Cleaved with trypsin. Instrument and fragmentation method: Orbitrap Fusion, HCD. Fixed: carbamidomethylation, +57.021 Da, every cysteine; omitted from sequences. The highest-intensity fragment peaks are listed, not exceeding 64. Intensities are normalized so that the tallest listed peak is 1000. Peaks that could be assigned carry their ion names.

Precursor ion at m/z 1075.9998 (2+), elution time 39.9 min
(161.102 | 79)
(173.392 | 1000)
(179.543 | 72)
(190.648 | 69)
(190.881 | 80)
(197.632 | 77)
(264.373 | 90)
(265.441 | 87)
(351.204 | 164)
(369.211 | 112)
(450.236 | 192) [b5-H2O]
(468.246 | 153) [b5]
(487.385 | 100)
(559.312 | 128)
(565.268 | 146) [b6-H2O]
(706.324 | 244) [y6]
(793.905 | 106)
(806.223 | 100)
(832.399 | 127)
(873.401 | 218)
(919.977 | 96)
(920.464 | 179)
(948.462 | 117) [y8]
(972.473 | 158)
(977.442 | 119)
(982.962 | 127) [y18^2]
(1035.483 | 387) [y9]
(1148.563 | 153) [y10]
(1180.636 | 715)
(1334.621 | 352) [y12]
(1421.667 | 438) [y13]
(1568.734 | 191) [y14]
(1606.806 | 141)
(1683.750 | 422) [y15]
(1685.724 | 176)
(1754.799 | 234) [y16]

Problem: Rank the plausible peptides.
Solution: EGPLADFSGQ(deam)ISEINADQMK
How sure: 95%
Alternatives: none found

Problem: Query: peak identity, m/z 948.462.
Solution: The peak at m/z 948.462 comes from y8, that is, the last 8 residues (EINADQMK), charge 1+.

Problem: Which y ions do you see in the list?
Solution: y6, y8, y9, y10, y12, y13, y14, y15, y16 and y18.

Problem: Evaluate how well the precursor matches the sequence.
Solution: Taking 1075.9992 as the calculated m/z, the error equals +0.6 ppm.

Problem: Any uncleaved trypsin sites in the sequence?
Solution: Count: 0.